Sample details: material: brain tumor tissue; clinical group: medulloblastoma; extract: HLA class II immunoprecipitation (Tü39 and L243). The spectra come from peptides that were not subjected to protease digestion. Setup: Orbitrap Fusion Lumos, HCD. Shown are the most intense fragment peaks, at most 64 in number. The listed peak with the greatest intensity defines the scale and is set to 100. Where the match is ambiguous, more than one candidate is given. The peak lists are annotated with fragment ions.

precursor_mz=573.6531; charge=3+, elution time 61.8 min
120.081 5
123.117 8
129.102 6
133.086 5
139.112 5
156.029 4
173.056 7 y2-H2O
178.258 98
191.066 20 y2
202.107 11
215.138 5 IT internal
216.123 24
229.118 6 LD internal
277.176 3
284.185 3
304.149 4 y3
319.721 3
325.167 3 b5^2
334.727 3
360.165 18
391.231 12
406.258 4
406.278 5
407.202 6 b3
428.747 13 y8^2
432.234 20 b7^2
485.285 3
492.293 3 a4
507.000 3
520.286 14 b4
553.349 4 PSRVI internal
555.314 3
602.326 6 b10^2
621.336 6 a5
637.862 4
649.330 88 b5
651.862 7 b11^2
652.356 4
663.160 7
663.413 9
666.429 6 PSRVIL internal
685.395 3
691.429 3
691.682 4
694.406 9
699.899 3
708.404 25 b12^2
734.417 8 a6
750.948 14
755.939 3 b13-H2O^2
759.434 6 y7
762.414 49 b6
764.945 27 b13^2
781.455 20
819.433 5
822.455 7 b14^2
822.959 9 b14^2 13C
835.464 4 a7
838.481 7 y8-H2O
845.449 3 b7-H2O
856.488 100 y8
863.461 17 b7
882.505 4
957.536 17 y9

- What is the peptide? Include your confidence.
  RSYLEITPSRVILDG
Est. probability: 0.99
Also possible: none

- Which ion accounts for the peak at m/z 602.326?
  Identity of m/z 602.326: b10^2 - the first 10 residues (RSYLEITPSR), charge 2+.

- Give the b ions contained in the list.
  b3, b4, b5, b6, b7, b10, b11, b12, b13 and b14.

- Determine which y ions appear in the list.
  y2, y3, y7, y8 and y9.

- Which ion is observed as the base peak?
  m/z 856.488 represents y8, namely the last 8 residues (PSRVILDG), charge 1+.